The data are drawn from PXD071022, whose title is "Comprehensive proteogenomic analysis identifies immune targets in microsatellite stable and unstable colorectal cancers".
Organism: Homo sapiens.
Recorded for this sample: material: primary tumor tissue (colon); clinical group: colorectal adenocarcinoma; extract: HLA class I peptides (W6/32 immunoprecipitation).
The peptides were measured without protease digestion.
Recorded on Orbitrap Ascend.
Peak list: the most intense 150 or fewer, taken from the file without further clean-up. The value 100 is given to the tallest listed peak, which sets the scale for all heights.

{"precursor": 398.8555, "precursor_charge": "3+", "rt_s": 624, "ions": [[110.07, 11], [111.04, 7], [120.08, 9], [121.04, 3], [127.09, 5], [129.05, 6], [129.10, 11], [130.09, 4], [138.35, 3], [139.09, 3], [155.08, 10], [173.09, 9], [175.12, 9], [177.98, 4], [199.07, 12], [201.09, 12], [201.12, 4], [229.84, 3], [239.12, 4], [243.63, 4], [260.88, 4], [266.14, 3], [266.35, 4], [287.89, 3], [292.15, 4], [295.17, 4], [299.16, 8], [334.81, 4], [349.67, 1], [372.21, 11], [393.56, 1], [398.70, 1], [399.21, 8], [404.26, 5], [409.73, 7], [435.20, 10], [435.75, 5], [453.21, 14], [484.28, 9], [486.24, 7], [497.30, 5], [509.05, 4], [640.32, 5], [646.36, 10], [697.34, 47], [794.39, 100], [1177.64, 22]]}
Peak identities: 794.39 y8 | 697.34 y7 | 453.21 y9-H2O²⁺ | 201.09 b2 | 110.07 imm. H | 155.08 internal PG | 173.09 a2 | 175.12 y1 | 486.24 y4 | 640.32 y6 | 127.09 internal PG-CO | 292.15 y5²⁺ | 243.63 y4²⁺
Best hit: EAAEPGGPHSSR
Confidence in the match: confident, 99%
Molecular formula: C48H75N17O19; Bonds covered: 7 of 11; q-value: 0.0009; Observed mass: 1193.545 Da